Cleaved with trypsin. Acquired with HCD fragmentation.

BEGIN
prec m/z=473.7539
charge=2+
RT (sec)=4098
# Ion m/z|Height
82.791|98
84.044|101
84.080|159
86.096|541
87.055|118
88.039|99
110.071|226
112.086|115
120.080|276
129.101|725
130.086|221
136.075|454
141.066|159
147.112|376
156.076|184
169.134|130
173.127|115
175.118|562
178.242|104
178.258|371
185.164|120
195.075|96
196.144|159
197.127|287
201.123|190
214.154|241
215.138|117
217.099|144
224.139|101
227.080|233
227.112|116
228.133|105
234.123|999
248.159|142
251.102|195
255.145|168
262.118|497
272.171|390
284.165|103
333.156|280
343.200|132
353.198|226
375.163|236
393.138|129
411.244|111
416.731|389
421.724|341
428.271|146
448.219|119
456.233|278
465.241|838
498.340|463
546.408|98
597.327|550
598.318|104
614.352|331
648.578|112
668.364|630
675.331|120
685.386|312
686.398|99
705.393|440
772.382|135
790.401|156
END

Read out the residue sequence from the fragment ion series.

Precursor: m/z 473.7539; charge: 2+; neutral mass: 945.493 Da.

Reading the y ions from the C-terminus, with water plus a proton (19.018) as the start:
y1 175.118: +156.100 = R
y2 272.171: +97.053 = P
y3 428.271: +156.100 = R
y4 614.352: +186.081 = W
y5 685.386: +71.034 = A
Last y ion to whole peptide (MH+): 261.11 = possibly F + N

Here is the b series, read from the N-terminus and starting from a proton (1.007):
b2 262.118: +261.111 = possibly F + N
b3 333.156: +71.038 = A
b5 675.331: +342.175 = possibly R + W
b6 772.382: +97.051 = P
From: last b ion; to: whole peptide (MH+ - H2O); difference: 156.11 = R

Partial sequence: (261.111 Da)AWRPR.

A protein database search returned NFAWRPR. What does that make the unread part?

Gap 261.111 -> NF (261.111)
Peptide mass: 945.493 Da (calculated).

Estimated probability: 99%
Peak labels: 87.055 a(1), 112.086 immonium R-NH3, 120.080 immonium F, 175.118 y(1), 234.123 a(2), 255.145 y(2)-NH3, 262.118 b(2), 272.171 y(2), 333.156 b(3), 343.200 y(5)++, 411.244 y(3)-NH3, 416.731 y(6)++, 428.271 y(3), 465.241 precursor-NH3++, 597.327 y(4)-NH3, 614.352 y(4), 668.364 y(5)-NH3, 675.331 b(5), 685.386 y(5), 772.382 b(6)